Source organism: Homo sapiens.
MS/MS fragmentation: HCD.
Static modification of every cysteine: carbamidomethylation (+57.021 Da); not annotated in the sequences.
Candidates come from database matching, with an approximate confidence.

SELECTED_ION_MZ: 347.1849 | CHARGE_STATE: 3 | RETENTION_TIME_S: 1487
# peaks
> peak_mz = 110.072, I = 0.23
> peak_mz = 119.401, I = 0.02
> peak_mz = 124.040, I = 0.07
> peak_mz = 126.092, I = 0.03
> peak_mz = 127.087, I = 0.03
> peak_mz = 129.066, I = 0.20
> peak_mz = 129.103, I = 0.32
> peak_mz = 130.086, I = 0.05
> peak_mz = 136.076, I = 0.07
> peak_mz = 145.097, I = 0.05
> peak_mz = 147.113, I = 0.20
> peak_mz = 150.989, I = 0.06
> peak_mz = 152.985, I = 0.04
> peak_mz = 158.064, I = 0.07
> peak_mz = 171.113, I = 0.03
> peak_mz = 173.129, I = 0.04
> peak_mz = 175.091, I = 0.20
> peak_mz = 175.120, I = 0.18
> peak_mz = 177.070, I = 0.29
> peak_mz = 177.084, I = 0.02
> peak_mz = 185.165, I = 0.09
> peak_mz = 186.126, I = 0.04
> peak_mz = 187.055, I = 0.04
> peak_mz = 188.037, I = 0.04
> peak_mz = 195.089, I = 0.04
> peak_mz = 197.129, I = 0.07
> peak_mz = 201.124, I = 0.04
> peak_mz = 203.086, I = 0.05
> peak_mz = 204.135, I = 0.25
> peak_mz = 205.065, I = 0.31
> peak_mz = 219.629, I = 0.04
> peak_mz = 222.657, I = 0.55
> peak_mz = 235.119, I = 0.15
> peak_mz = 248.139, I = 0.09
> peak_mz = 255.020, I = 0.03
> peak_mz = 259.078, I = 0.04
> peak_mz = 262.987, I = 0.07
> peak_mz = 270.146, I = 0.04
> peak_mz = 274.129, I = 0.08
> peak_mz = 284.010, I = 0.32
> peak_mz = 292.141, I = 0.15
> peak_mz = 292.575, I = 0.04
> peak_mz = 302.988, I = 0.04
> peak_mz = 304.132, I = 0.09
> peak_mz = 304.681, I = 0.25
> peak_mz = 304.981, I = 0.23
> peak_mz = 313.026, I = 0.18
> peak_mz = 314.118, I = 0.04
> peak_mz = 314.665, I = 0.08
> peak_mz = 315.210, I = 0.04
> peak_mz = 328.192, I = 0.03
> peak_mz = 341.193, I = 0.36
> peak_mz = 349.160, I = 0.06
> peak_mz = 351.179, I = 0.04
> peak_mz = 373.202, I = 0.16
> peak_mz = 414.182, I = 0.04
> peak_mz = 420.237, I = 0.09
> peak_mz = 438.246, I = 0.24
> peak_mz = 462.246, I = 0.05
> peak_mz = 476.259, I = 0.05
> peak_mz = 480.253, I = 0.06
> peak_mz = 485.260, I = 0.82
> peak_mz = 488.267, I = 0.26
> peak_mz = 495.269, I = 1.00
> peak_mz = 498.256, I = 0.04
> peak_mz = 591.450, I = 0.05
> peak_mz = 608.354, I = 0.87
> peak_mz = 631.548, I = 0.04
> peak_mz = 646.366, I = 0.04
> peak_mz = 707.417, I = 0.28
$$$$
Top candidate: ATCVLGPHGK
Match confidence: 0.99
Modified residues: only the fixed ones
Theoretical neutral mass: 1038.5280 Da
Precursor error: +4.6 ppm
Backbone bonds with an ion: 7 of 9
Neutral mass: 1038.533 Da
Residues the ladder does not order: A1-C3
Peak labels: {"imm H": 110.072, "y1-H2O": 129.103, "y1-NH3": 130.086, "a2": 145.097, "y1": 147.113, "y2-H2O": 186.126, "y2": 204.135, "y4++": 219.629, "y5++": 248.139, "GPH internal": 292.141, "y6++": 304.681, "y3": 341.193, "GPHG internal": 349.160, "b4-H2O": 414.182, "y4-H2O": 420.237, "y4": 438.246, "y5": 495.269, "y6": 608.354, "y7": 707.417}